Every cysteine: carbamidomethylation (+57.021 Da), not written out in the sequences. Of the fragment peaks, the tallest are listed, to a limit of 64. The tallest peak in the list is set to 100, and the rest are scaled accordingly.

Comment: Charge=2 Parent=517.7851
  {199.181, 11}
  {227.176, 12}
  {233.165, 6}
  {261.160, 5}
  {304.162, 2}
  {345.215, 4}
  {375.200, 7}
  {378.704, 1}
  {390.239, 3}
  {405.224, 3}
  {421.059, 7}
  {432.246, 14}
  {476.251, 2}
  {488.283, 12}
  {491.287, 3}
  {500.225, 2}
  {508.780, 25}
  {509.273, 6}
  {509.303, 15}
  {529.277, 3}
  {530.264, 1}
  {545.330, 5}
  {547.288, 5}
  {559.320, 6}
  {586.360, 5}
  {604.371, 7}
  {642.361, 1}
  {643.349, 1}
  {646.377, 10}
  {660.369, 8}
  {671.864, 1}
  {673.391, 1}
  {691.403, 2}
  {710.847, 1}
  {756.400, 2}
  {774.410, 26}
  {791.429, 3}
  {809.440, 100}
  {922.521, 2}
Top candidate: LFNTALAER
Match probability: 99%
Modified residues: none; Calculated monoisotopic mass: 1033.5556 Da; Precursor error: +0.0 ppm; Intensity explained: 36%; Cleavages seen: 6 of 8; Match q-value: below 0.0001
Fragment matches:
- y7, 774.410
- prec-H2O++, 508.780
- y4, 488.283
- b6, 660.369
- b3, 375.200
- y5, 559.320
- a2, 233.165
- prec-NH3++, 509.273
- b2, 261.160
- b5, 547.288
- b5-H2O, 529.277
- b4, 476.251
- y7-H2O, 756.400
- y2, 304.162
- b6-NH3, 643.349
- b6-H2O, 642.361
- y7-H2O++, 378.704
- b5-NH3, 530.264

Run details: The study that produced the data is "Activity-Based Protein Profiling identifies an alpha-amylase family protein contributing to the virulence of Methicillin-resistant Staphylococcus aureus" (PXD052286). The analysed material came from Staphylococcus aureus. Conditions of this sample: strain: USA300 JE2; material: cells; medium: tryptic soy agar with 100 mM MgCl2; time: 24 h growth; extract: streptavidin enrichment of probe-labelled proteins. The digesting enzyme was trypsin. The mass spectrometer used was LTQ Orbitrap, with CID as the fragmentation method.